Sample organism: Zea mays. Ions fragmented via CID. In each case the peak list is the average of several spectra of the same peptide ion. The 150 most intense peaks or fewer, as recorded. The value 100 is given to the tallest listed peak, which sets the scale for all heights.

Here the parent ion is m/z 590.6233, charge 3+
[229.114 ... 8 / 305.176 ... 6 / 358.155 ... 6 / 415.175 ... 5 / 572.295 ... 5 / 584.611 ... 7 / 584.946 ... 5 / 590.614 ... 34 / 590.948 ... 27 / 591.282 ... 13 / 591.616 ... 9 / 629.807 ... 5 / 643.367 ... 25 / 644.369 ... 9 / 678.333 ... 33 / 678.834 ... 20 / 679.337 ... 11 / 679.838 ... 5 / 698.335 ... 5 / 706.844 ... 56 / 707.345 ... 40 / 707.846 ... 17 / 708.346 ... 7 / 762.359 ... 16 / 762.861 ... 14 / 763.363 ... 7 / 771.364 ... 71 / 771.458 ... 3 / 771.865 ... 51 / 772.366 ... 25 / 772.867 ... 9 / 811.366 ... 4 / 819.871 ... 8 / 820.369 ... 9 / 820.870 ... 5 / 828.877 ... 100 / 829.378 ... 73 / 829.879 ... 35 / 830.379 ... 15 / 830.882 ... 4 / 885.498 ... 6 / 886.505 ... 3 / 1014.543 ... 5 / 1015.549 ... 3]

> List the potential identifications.
IDEGPDEENKPQITGK, 99%

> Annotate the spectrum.
229.114: b2, 305.176: y3, 358.155: b3, 415.175: b4, 572.295: y10++, 584.611: precursor-H2O+++, 584.946: precursor-H2O+++ isotope, 590.614: precursor+++, 590.948: precursor+++ isotope, 591.282: precursor+++ 2nd isotope, 591.616: precursor+++ 3rd isotope, 629.807: y11++, 643.367: y6, 644.369: y6 isotope, 678.333: y12++, 678.834: y12++ isotope, 679.337: y12++ 2nd isotope, 679.838: y12++ 3rd isotope, 698.335: y13-NH3++, 706.844: y13++, 707.345: y13++ isotope, 707.846: y13++ 2nd isotope, 708.346: y13++ 3rd isotope, 762.359: y14-H2O++, 762.861: y14-H2O++ isotope, 763.363: y14-H2O++ 2nd isotope, 771.364: y14++, 771.458: y7, 771.865: y14++ isotope, 772.366: y14++ 2nd isotope, 772.867: y14++ 3rd isotope, 819.871: y15-H2O++, 820.369: y15-NH3++, 820.870: y15-NH3++ isotope, 828.877: y15++, 829.378: y15++ isotope, 829.879: y15++ 2nd isotope, 830.379: y15++ 3rd isotope, 885.498: y8, 886.505: y8 isotope, 1014.543: y9, 1015.549: y9 isotope

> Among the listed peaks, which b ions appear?
b2, b3 and b4.

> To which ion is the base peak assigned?
The peak at m/z 828.877 is y15++: the last 15 residues (DEGPDEENKPQITGK), charge 2+.